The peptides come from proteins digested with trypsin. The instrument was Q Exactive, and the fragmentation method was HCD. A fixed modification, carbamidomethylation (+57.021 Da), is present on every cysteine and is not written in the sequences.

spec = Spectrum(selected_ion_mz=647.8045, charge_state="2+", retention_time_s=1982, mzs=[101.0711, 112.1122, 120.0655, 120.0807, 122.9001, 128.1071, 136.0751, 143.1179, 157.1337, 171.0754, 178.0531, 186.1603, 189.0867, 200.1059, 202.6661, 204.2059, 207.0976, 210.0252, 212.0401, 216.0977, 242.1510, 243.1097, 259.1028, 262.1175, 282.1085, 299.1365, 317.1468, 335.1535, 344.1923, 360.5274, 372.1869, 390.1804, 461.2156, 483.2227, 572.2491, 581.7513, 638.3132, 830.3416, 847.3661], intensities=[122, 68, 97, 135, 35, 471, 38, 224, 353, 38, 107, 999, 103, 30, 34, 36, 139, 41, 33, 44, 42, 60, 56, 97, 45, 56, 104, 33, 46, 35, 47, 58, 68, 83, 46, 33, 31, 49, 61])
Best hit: FNQAQSGNIQST (prob. 0.99)
PTMs: none | Monoisotopic mass: 1293.5949 Da | Intensity explained: 29% | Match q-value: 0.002 | Measured neutral mass: 1293.594 Da | Specificity: one end was not made by the enzyme | Order not fixed by the main ion series: F1-N2, Q5-N8
Fragment assignments:
- y1, 120.0655
- y2, 207.0976
- y3, 335.1535
- b2, 262.1175
- b3, 390.1804
- b4, 461.2156
- b8, 847.3661
- y2-H2O, 189.0867
- y3-H2O, 317.1468
- b5-NH3, 572.2491
- b8-NH3, 830.3416
- int SGN, 259.1028
- int SGNI, 372.1869
- imm Q, 101.0711
- imm F, 120.0807